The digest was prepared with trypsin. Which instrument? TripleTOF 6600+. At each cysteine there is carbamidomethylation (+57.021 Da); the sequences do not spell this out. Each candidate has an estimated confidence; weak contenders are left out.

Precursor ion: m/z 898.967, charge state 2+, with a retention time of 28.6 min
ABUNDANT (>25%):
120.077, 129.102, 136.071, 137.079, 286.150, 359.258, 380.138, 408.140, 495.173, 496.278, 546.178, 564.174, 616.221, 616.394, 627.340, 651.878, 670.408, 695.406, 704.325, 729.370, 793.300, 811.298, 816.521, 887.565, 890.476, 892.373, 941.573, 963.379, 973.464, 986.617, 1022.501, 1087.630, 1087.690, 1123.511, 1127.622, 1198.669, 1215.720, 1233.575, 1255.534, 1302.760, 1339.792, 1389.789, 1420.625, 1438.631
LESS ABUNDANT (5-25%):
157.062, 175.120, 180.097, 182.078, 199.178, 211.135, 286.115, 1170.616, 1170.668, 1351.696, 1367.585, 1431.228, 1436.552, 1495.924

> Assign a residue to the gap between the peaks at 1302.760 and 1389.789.
The gap comes to 87.029. The residue that fits is serine (S), residue mass 87.032.

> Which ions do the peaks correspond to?
616.394 y5 | 816.521 y7 +SL | 887.565 y8 +A | 986.617 y9 +V | 1087.690 y10 +T | 1215.720 y11 +Q | 1302.760 y12 +S | 651.878 y12++ | 1389.789 y13 +S | 695.406 y13++ | 408.140 b3 +[Acetyl]-SDY | 495.173 b4 +S | 811.298 b7 +SQT | 129.102 y1-H2O | 793.300 b7-H2O | 892.373 b8-H2O

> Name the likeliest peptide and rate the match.
[Acetyl]-SDYSSQTVASLKEVLK [0.99]

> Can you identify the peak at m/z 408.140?
The ion at m/z 408.140 is b3, corresponding to the first 3 residues (SDY), charge 1+.